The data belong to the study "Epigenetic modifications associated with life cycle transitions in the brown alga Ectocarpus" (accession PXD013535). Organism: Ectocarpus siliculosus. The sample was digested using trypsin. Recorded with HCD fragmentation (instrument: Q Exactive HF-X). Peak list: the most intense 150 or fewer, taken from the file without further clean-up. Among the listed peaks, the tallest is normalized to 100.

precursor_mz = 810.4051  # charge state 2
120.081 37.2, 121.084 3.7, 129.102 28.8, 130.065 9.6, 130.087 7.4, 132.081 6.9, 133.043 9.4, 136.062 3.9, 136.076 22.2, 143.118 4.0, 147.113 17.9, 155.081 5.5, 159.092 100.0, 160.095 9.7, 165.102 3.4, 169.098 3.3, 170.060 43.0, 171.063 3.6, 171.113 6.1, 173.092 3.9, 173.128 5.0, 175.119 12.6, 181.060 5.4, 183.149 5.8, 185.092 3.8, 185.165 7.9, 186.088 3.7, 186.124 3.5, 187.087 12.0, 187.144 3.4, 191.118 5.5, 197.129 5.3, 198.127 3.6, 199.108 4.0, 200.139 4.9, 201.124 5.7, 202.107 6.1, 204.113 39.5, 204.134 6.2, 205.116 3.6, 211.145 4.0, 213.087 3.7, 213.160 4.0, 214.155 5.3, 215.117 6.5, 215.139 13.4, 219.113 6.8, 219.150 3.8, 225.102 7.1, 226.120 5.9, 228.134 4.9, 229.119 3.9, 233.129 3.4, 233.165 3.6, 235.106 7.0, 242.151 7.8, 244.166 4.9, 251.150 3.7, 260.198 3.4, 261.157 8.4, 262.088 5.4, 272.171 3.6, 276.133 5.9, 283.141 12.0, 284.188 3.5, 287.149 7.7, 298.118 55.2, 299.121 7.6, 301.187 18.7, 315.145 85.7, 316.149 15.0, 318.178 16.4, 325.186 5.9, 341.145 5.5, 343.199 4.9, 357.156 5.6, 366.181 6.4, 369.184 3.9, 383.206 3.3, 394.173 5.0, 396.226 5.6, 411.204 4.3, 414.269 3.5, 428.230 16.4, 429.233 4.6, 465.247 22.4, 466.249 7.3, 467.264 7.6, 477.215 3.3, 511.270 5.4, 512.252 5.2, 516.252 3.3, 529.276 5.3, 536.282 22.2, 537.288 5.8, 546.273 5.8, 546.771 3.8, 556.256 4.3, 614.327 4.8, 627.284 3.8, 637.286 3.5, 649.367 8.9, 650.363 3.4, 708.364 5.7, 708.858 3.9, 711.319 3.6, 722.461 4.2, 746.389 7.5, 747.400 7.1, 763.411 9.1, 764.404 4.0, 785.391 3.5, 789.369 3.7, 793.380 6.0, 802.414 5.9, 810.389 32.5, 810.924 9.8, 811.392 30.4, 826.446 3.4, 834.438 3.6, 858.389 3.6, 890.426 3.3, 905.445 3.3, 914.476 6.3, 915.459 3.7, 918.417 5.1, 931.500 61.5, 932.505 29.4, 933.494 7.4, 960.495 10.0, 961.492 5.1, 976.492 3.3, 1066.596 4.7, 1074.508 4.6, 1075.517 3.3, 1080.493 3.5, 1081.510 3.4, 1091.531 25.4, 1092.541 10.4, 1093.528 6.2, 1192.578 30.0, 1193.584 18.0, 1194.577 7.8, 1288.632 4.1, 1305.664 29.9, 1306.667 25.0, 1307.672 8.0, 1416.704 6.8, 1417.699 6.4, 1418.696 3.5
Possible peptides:
* WQLTC(cam)PANLAFGNK	0.99
Elemental formula: C73H110N20O20S
Error: +1.9 ppm
Backbone bonds with an ion: 11 of 13
Observed mass: 1618.796 Da
Residues whose order the peaks leave open: W1-Q2, P6-A7
Ion assignments: immonium F = 120.081; immonium F isotope = 121.084; y1-H2O = 129.102; y1-NH3 = 130.087; immonium C(cam) = 133.043; y1 = 147.113; immonium W = 159.092; immonium W isotope = 160.095; internal PA = 169.098; internal AN = 186.088; internal LT-CO = 187.144; internal AF-CO = 191.118; internal LT-H2O = 197.129; internal NL-CO = 200.139; internal QL-CO = 214.155; internal LT = 215.139; internal AF = 219.113; internal NL = 228.134; internal QL = 242.151; y2 = 261.157; internal TC(cam) = 262.088; internal AFG = 276.133; internal PAN = 283.141; a2 = 287.149; b2-NH3 = 298.118; b2-NH3 isotope = 299.121; b2 = 315.145; b2 isotope = 316.149; y3 = 318.178; internal QLT-H2O = 325.186; internal QLT = 343.199; internal PANL = 396.226; b3-NH3 = 411.204; b3 = 428.230; b3 isotope = 429.233; y4 = 465.247; y4 isotope = 466.249; internal PANLA = 467.264; b4-H2O = 511.270; b4-NH3 = 512.252; b4 = 529.276; y5 = 536.282; y5 isotope = 537.288; y10++ = 546.273; y10++ isotope = 546.771; internal PANLAF = 614.327; y6 = 649.367; y13-H2O++ = 708.364; y7-NH3 = 746.389; y7 = 763.411; y9-NH3 = 914.476; y9 = 931.500; y9 isotope = 932.505; y10-NH3 = 1074.508; y10-NH3 isotope = 1075.517; y10 = 1091.531; y10 isotope = 1092.541; y11 = 1192.578; y11 isotope = 1193.584; y11 2nd isotope = 1194.577; y12-NH3 = 1288.632; y12 = 1305.664; y12 isotope = 1306.667; y12 2nd isotope = 1307.672; y13-NH3 = 1416.704; y13-NH3 isotope = 1417.699; y13-NH3 2nd isotope = 1418.696